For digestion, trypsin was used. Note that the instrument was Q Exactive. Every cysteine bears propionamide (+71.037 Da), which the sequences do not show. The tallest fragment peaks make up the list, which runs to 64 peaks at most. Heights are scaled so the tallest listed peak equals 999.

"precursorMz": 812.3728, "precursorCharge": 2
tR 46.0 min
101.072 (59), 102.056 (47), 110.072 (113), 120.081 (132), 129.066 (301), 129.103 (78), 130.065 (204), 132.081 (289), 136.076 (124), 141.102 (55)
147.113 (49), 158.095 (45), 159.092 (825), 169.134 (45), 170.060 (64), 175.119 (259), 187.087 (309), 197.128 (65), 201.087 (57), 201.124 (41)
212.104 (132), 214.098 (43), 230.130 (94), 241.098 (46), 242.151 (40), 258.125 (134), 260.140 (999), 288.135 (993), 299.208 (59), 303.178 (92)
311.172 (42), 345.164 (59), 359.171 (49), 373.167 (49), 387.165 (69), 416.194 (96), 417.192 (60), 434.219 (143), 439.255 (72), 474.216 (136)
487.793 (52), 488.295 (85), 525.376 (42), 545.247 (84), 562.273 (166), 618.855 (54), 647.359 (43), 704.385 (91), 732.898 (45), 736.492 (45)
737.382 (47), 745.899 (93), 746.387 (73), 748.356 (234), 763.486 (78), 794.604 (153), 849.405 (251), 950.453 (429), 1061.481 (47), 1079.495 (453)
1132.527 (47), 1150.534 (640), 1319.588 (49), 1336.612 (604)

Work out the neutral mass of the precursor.
Computed: 1622.731 Da. Method: (m/z − 1.00728) × 2.

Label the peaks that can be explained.
175.12 y1+ | 303.18 y2+ | 434.22 y3+ | 562.27 y4+ | 748.36 y5+ | 849.41 y6+ | 950.45 y7+ | 1079.50 y8+ | 1150.53 y9+ | 1336.61 y10+ | 288.14 b2+ | 474.22 b3+ | 545.25 b4+ | 158.10 y1-NH3+ | 417.19 y3-NH3+ | 1061.48 y8-H2O+ | 1132.53 y9-H2O+ | 1319.59 y10-NH3+ | 260.14 a2+ | 201.09 AE internal | 230.13 WA-CO internal | 258.13 WA internal | 373.17 WW internal | 387.17 WAE internal | 416.19 TWQ internal | 101.07 Q immonium | 102.06 E immonium | 159.09 W immonium

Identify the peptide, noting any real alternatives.
1. TWWAETTWQMQR - 99%